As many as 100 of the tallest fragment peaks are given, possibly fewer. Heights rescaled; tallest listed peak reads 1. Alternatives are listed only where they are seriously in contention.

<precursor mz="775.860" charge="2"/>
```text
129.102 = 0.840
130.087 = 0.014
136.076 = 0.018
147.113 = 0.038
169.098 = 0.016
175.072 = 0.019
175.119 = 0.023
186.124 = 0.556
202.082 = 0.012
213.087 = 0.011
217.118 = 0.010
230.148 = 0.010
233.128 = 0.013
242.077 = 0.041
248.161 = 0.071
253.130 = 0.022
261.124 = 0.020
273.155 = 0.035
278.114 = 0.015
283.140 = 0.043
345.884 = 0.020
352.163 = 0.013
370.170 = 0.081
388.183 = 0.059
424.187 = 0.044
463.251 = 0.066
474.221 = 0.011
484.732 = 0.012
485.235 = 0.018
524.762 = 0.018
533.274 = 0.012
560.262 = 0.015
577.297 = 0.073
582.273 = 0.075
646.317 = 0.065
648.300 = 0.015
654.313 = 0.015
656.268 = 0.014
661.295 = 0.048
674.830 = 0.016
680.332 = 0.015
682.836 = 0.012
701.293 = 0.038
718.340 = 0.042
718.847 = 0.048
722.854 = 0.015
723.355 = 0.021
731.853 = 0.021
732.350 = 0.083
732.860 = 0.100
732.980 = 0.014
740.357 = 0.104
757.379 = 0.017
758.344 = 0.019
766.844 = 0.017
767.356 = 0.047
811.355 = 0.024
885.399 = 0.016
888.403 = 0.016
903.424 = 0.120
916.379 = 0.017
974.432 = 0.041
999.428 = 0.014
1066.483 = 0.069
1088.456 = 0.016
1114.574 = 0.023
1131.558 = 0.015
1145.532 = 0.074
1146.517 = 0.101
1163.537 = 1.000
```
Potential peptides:
#1 DSGKPYYYNSQTK (very strong)
Bond coverage: 11 of 12
Protein: Pre-mRNA-processing factor 40 homolog A (PRPF40A, O75400)
Residues: 193-205
Measured neutral mass: 1549.705 Da
Order not fixed by the main ion series: S10-Q11
Annotation: y1-H2O = 129.102, y1-NH3 = 130.087, Imm-Y = 136.076, y1 = 147.113, a2 = 175.072, GK internal = 186.124, NS internal = 202.082, y2-H2O = 230.148, PY-CO internal = 233.128, b3-H2O = 242.077, y2 = 248.161, PY internal = 261.124, SGK internal = 273.155, YN internal = 278.114, b4-H2O = 370.170, b4 = 388.183, PYY internal = 424.187, y4 = 463.251, b5 = 485.235, y5-NH3 = 560.262, y5 = 577.297, y9²⁺ = 582.273, y10²⁺ = 646.317, b6 = 648.300, y11²⁺ = 674.830, PYYYN internal = 701.293, y12²⁺ = 718.340, y12²⁺ iso1 = 718.847, y6 = 740.357, b7 = 811.355, y7 = 903.424, b8 = 974.432, y8 = 1066.483, y9-H2O = 1145.532, y9-NH3 = 1146.517, y9 = 1163.537

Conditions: The sample was obtained from Homo sapiens. Sample conditions: run type: fraction series; strain: Hep3B; material: cells; health: hepatocellular carcinoma; method: Q Exactive, data-dependent LC-MS/MS; fraction: fraction 18. Method used for fragmentation: HCD.